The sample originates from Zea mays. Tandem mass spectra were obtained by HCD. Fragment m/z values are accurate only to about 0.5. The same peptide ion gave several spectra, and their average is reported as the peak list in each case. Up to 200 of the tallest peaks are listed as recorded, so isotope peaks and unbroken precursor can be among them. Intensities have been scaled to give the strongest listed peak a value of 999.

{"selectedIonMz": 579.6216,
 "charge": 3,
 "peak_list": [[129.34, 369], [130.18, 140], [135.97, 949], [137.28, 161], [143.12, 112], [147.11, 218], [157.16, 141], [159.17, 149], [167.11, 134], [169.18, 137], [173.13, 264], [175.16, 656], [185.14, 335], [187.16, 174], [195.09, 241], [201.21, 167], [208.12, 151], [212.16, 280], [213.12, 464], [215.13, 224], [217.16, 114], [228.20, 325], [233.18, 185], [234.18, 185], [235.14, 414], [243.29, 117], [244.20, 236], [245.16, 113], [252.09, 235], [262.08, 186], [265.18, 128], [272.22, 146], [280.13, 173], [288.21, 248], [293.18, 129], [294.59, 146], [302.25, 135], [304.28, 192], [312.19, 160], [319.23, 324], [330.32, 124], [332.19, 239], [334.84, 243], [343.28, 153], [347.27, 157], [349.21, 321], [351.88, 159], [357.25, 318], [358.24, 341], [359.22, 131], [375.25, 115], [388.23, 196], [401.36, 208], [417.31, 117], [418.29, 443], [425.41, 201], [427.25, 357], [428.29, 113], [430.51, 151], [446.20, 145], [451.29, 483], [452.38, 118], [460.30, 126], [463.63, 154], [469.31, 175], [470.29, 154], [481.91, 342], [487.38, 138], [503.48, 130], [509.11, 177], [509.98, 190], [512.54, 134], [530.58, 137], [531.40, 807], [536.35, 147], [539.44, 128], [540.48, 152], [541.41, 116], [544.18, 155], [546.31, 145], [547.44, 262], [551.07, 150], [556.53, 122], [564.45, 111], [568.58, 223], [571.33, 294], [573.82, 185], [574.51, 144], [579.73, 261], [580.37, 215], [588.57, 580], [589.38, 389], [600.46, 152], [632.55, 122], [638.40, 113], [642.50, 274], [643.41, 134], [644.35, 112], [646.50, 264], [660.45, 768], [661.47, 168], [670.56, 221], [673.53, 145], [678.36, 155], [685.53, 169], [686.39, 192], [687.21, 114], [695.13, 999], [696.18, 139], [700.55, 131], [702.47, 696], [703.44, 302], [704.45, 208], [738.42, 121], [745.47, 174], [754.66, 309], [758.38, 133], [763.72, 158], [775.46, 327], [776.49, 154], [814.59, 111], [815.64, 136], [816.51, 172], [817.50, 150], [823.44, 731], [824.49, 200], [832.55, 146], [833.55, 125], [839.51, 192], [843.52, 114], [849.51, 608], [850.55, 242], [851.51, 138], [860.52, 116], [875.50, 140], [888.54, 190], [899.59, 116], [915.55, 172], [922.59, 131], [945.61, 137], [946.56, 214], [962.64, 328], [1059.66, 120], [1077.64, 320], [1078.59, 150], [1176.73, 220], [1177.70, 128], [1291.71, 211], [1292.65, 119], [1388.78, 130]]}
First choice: PNHPDVDLFNHYLR [0.99]
Intensity explained: 33%
Cleavages seen: 11 of 13
Matched peaks: 175.16 (y1), 288.21 (y2), 451.29 (y3), 702.47 (y5), 849.51 (y6), 962.64 (y7), 481.91 (y7++), 1077.64 (y8), 539.44 (y8++), 1176.73 (y9), 1291.71 (y10), 646.50 (y10++), 1388.78 (y11), 695.13 (y11++), 763.72 (y12++), 212.16 (b2), 349.21 (b3), 660.45 (b6), 775.46 (b7), 388.23 (b7++), 888.54 (b8), 157.16 (y1-H2O), 332.19 (b3-NH3), 588.57 (y4 or y9++), 135.97 (imm Y), 452.38 (y3 iso1), 661.47 (b6 iso1), 703.44 (y5 iso1), 776.49 (b7 iso1), 850.55 (y6 iso1), 1078.59 (y8 iso1), 1177.70 (y9 iso1), 1292.65 (y10 iso1)